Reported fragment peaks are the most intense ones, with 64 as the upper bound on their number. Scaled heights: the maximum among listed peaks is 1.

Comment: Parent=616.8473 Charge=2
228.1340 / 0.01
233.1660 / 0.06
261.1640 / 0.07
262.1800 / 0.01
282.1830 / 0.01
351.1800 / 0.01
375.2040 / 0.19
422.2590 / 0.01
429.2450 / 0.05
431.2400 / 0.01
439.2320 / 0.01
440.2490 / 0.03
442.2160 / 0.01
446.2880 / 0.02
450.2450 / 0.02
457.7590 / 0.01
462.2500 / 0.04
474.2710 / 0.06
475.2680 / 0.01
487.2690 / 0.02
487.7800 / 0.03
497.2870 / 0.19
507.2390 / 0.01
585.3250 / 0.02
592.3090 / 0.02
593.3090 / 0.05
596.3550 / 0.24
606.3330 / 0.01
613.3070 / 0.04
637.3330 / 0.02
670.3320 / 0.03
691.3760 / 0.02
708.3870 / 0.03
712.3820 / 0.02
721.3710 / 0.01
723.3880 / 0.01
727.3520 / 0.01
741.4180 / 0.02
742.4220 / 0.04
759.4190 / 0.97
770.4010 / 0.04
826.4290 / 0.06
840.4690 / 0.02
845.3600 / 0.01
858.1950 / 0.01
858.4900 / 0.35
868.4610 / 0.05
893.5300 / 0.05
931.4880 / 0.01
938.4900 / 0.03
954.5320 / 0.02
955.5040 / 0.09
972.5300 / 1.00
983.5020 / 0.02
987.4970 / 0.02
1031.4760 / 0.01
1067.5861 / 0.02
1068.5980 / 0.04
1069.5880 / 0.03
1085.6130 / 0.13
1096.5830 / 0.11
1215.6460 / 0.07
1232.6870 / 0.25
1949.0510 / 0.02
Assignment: FLNVYVGHGVK
Certainty: 99%
Other contenders: none found
PTMs: none; Matched intensity: 74%; Bond coverage: 7 of 10; Order taken from the database: G7-G9, V10-K11
What each peak is: y9 at 972.53, y7 at 759.42, y8 at 858.49, precursor at 1232.69, y6 at 596.36, b3 at 375.20, y5 at 497.29, y10 at 1085.61, y9-NH3 at 955.50, b2 at 261.16, a2 at 233.17, b4 at 474.27, y10-NH3 at 1068.60, b5 at 637.33, b9 at 987.50, internal LN at 228.13, internal VGHG at 351.18

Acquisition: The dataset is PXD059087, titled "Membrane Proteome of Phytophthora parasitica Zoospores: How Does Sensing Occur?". Sample species: Phytophthora nicotianae. Flagella and cell bodies separated, membrane proteins enriched (Mem-PER kit), SDS-PAGE gel bands trypsin-digested, C18 desalted; nanoElute C18 Aurora column, timsTOF Pro, positive DDA-PASEF, PEAKS label-free quantification. Recorded for this sample: material: zoospore flagella membrane fraction; time: zoospore stage; medium: V8 liquid medium, then 2% water agar for 7 days, zoospores released in water; extract: membrane-enriched (Mem-PER), SDS-PAGE gel band in-gel tryptic digest. The digesting enzyme was trypsin. Instrument for these spectra: timsTOF Pro.